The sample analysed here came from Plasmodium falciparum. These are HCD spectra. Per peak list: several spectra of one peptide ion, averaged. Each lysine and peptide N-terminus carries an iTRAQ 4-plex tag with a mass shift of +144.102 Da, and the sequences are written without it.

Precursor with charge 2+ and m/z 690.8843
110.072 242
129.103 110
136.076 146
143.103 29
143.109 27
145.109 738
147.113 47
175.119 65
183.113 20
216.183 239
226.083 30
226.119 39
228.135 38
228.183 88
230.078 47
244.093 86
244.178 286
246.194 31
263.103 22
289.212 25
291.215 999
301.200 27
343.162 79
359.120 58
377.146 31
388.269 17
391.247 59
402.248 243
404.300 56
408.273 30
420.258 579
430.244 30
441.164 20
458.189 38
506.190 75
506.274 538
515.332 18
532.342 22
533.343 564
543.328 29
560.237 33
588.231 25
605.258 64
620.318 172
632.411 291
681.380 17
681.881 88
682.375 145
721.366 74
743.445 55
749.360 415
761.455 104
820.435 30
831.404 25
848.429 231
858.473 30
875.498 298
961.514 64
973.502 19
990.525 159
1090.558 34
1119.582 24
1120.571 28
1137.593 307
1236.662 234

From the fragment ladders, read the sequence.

Precursor: m/z 690.8843; charge: 2+; neutral mass: 1379.754 Da.

Series: y; read from: C-terminus; start: water plus a proton (19.018):
y1 291.215: +272.197 = K(+144.10)
y2 420.258: +129.043 = E
y3 533.343: +113.085 = L/I
y4 632.411: +99.068 = V
y5 761.455: +129.044 = E
y6 875.498: +114.043 = N
y7 990.525: +115.027 = D
y8 1137.593: +147.068 = F
Difference between MH+ and the last y ion: 243.17 = V with the terminal +144.10

b ions in order from the N-terminus, measured from a proton (1.007):
b1 244.178: +243.171 = V with the terminal +144.10
b2 391.247: +147.069 = F
b3 506.274: +115.027 = D
b4 620.318: +114.044 = N
b5 749.360: +129.042 = E
b6 848.429: +99.069 = V
b7 961.514: +113.085 = L/I
b8 1090.558: +129.044 = E
Spacing between the final b ion and MH+ minus water: 272.19 = K(+144.10)

The matched peptide is VFDNEVIEK, calculated mass 1379.754 Da. These steps cannot tell L from I.

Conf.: 0.99
Peak assignments:
| m/z | ion |
|---|---|
| 291.22 | y1 |
| 145.11 | whole tag |
| 420.26 | y2 |
| 533.34 | y3 |
| 506.27 | b3 |
| 749.36 | b5 |
| 1137.59 | y8 |
| 875.50 | y6 |
| 632.41 | y4 |
| 244.18 | b1 |
| 402.25 | y2-H2O |
| 216.18 | a1 |
| 848.43 | b6 |
| 620.32 | b4 |
| 990.53 | y7 |
| 682.38 | p-NH3²⁺ |
| 761.46 | y5 |
| 681.88 | p-H2O²⁺ |
| 244.09 | int NE |
| 343.16 | int NEV |
| 506.19 | int FDNE |
| 721.37 | a5 |
| 961.51 | b7 |
| 391.25 | b2 |
| 359.12 | int DNE |
| 743.45 | y5-H2O |
| 230.08 | int DN |
| 458.19 | int DNEV |
| 1090.56 | b8 |
| 377.15 | int FDN |
| 858.47 | y6-NH3 |
| 226.08 | int NE-H2O |
| 820.44 | a6 |
| 1120.57 | y8-NH3 |
| 831.40 | b6-NH3 |
| 1119.58 | y8-H2O |
| 263.10 | int FD |
| 973.50 | y7-NH3 |
| 515.33 | y3-H2O |